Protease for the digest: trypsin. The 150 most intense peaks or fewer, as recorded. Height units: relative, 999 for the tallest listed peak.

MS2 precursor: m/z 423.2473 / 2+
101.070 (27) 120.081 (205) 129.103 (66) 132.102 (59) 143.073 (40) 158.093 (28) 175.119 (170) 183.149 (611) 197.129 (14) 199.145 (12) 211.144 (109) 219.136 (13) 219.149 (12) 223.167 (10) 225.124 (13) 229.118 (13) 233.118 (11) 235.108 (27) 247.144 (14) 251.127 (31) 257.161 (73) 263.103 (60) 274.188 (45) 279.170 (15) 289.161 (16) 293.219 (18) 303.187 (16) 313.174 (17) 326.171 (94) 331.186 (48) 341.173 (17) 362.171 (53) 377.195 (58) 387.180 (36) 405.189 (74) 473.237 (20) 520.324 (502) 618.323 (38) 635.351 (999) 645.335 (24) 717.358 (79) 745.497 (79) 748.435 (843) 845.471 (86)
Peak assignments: 635.35 [y5]; 748.44 [y6]; 183.15 [a2]; 520.32 [y4]; 120.08 [imm F]; 175.12 [y1]; 211.14 [b2]; 326.17 [b3]; 257.16 [y2-NH3]; 263.10 [internal DF]; 362.17 [internal DFV]; 274.19 [y2]; 618.32 [y5-NH3]; 158.09 [y1-NH3]; 235.11 [internal DF-CO]; 473.24 [b4]; 247.14 [internal FV]; 229.12 [internal LD]; 219.15 [internal FV-CO]; 199.15 [internal VV]
Call: PLDFVVR
Reliability: very strong
Calculated mass: 844.4807 Da
Error: -0.8 ppm
Cleavages seen: 6 of 6
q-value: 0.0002
Precursor neutral mass: 844.480 Da